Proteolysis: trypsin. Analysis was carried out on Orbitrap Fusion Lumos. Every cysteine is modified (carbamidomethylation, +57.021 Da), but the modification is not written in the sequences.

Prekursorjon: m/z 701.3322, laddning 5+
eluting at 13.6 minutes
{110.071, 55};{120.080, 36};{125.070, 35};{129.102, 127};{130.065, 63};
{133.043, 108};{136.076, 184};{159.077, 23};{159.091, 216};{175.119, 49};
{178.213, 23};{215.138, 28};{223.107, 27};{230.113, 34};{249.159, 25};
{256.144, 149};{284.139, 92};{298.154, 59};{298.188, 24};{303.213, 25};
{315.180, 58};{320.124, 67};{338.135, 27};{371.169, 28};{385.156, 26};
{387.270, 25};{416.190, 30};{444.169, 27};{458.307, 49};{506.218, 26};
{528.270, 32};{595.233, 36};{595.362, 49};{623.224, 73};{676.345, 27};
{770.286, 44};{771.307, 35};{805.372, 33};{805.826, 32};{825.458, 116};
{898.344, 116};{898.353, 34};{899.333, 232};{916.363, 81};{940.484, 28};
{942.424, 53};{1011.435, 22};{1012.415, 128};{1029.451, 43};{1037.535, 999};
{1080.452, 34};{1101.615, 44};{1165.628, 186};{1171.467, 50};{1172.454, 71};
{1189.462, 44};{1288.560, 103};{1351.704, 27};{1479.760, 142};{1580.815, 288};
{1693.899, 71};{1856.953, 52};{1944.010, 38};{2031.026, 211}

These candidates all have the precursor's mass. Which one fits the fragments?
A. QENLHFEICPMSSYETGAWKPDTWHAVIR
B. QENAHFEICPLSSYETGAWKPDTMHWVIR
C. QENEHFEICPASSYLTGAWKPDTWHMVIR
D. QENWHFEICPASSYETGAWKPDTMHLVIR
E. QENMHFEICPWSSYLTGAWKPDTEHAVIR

Candidate E. Matches among the b and y ions: 7 for A, 2 for B, 2 for C, 2 for D and 20 for E.

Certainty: 99%
Explained peaks: y(1)+ +R (175.12) | y(3)+ +VI (387.27) | y(4)+ +A (458.31) | y(5)+ +H (595.36) | y(5)++ (298.19) | y(7)+ +TE (825.46) | y(8)+ +D (940.48) | y(9)+ +P (1037.54) | y(10)+ +K (1165.63) | y(11)+ +W (1351.70) | y(13)+ +GA (1479.76) | y(14)+ +T (1580.82) | y(15)+ +L (1693.90) | y(16)+ +Y (1856.95) | y(17)+ +S (1944.01) | y(18)+ +S (2031.03) | b(7)+ (916.36) | b(8)+ +I (1029.45) | b(9)+ +C (1189.46) | b(9)++ (595.23) | b(5)-NH3+ (623.22) | b(6)-NH3+ (770.29) | b(6)-H2O++ (385.16) | b(7)-H2O+ (898.35) | b(7)-NH3+ (899.33) | b(8)-H2O+ (1011.44) | b(8)-NH3+ (1012.42) | b(8)-H2O++ (506.22) | b(9)-H2O+ (1171.47) | b(9)-NH3+ (1172.45) | b(12)-H2O++ (771.31) | a(2)+ (230.11) | int(TG) (159.08) | int(LT) (215.14) | int(PW-CO) (256.14) | int(PW) (284.14) | int(WK) (315.18) | int(SSY-H2O) (320.12) | int(SSY) (338.14) | int(PWS) (371.17) | int(TGAW) (416.19) | int(CPW) (444.17) | Imm-H (110.07) | Imm-F (120.08) | Imm-C(cam) (133.04) | Imm-Y (136.08) | Imm-W (159.09)